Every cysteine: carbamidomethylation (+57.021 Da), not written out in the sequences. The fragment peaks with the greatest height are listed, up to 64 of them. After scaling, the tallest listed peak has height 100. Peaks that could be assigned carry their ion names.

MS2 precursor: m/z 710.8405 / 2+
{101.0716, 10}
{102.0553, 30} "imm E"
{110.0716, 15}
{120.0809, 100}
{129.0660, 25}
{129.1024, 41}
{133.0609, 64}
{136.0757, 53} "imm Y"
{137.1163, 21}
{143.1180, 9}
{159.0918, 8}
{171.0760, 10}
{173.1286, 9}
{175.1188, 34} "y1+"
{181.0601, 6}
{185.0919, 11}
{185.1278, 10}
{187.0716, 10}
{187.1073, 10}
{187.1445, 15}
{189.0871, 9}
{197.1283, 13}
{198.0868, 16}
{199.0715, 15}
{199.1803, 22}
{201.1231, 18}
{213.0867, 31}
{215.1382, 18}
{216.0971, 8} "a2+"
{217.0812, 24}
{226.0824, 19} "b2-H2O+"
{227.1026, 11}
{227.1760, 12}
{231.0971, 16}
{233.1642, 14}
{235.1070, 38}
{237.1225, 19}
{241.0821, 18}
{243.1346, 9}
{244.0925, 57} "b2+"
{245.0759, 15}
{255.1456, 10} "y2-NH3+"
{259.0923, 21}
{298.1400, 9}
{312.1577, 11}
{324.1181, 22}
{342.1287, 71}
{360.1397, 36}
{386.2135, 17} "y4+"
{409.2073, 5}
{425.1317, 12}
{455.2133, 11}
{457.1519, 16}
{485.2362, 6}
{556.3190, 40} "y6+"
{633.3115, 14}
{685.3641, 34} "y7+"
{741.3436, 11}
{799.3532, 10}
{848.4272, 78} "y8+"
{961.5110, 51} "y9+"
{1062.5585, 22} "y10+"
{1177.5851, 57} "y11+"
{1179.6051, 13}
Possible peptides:
1) NQ(deam)DTIYEGIGGPR (prob. 0.65)
2) N(deam)QDTIYEGIGGPR (prob. 0.30)
These differ only in where the modification sits.
Organism: Homo sapiens; Neutral mass: 1419.666 Da

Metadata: The sample originates from Homo sapiens. Sample conditions: material: breast tumour tissue (FFPE) spiked with super-SILAC mix. Fragmentation by HCD.